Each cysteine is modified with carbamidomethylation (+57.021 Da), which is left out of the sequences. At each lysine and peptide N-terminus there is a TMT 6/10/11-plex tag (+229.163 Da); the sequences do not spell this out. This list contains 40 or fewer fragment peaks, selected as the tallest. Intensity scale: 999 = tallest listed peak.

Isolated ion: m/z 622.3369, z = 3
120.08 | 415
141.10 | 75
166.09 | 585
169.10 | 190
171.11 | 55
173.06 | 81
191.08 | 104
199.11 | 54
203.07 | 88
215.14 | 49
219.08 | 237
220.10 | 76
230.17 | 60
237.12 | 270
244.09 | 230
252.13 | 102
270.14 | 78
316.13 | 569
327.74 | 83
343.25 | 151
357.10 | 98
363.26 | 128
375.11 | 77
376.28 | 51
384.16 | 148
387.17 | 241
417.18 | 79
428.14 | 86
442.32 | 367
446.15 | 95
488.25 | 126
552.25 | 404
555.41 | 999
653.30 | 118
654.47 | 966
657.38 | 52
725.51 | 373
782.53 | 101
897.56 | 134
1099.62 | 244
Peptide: LVLVAGDSDLTPAM[Oxidation]AF (near certain)
Modifications: oxidation on M14; Formula: C81[13C]4H138N17[15N]O26S; Backbone bonds with an ion: 13 of 15; Species: Oceanidesulfovibrio marinus
Fragment assignments:
ion	m/z
y1	166.09
y2	237.12
y3	384.16
y5	552.25
y6	653.30
b1	343.25
b2	442.32
b3	555.41
b4	654.47
b5	725.51
b6	782.53
b7	897.56
b9	1099.62
y5-CH4SO	488.25
int. PA-CO	141.10
int. PA	169.10
int. VA	171.11
int. GD	173.06
int. AM[Oxidation]-CO	191.08
int. TP	199.11
int. DS	203.07
int. LT	215.14
int. AM[Oxidation]	219.08
int. AGD	244.09
int. TPA-H2O	252.13
int. TPA	270.14
int. PAM[Oxidation]	316.13
int. GDSD	375.11
int. PAM[Oxidation]A	387.17
int. TPAM[Oxidation]	417.18
immonium F	120.08
intact tag	230.17

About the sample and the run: Taxonomy: Oceanidesulfovibrio marinus. The sample: run type: fraction series; strain: CS1; material: cells. Protein cleavage by trypsin. Measured on Q Exactive Plus (HCD).